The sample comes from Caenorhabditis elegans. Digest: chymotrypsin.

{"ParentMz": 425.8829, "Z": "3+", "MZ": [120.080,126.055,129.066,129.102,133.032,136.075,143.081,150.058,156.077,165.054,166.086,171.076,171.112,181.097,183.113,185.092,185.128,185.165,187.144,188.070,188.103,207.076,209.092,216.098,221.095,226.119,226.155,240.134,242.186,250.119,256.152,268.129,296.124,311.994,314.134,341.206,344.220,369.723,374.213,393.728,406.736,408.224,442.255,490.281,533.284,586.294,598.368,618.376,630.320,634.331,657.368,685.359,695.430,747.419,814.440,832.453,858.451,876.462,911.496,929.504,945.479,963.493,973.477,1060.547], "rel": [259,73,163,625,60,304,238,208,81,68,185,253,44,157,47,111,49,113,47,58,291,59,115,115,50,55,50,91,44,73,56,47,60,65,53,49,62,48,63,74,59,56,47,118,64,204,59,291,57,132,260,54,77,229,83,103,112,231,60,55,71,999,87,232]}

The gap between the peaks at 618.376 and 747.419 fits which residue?
The two peaks differ by 129.043; this matches glutamate (E), residue mass 129.043.

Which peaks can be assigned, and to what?
- y1, 150.058
- a2, 188.103
- b2, 216.098
- y2, 221.095
- b3-NH3, 296.124
- int(PSE), 314.134
- y6++, 374.213
- y4, 490.281
- y5, 618.376
- y6, 747.419
- y7-H2O, 858.451
- y7, 876.462
- y8-H2O, 945.479
- y8, 963.493
- y9, 1060.547

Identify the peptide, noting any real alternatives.
NTPSEEKRIAM
Match confidence: firm